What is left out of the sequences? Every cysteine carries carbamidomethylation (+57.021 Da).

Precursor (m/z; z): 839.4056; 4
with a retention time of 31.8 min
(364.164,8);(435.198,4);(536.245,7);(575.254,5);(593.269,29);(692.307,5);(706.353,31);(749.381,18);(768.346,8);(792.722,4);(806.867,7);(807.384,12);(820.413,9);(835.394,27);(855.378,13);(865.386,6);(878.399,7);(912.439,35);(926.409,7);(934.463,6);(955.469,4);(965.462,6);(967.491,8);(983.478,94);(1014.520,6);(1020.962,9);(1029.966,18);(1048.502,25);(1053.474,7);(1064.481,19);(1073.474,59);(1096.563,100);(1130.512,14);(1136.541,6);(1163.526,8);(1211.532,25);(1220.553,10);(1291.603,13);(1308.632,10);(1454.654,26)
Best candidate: KSQIEYYALLSGSSVHHYAGN[Deamidated]NVELGTACGK (0.90) or KSQIEYYALLSGSSVHHYAGNN[Deamidated]VELGTACGK (0.05)
These differ only in where the modification sits.
Calculated monoisotopic mass: 3353.5987 Da; Error: -1.6 ppm; Bond coverage: 19 of 30; From protein: Ribosomal protein eL8/eL30/eS12/Gadd45 domain-containing protein (PPAR00522_LOCUS7773, A0A7S0YE62)
Labelled peaks (top candidate): b9 = 1096.563; b8 = 983.478; y21^2 = 1073.474; b7 = 912.439; y7 = 706.353; y6 = 593.269; y8 = 835.394; y14 = 1454.654; y10 = 1048.502; y21-H2O^2 = 1064.481; b6 = 749.381; y20^2 = 1029.966; y13 = 1291.603; y30^4 = 807.384; y12 = 1220.553; y20-H2O^2 = 1020.962; y3 = 364.164; y11 = 1163.526; y5 = 536.245; b8-H2O = 965.462; y9 = 934.463; y6-H2O = 575.254; y4 = 435.198

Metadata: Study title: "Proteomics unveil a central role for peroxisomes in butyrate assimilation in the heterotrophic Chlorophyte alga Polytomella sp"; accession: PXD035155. Sampled organism(s): Polytomella sp. SAG 198.80. Digestion enzyme: trypsin. MS used: Q Exactive HF.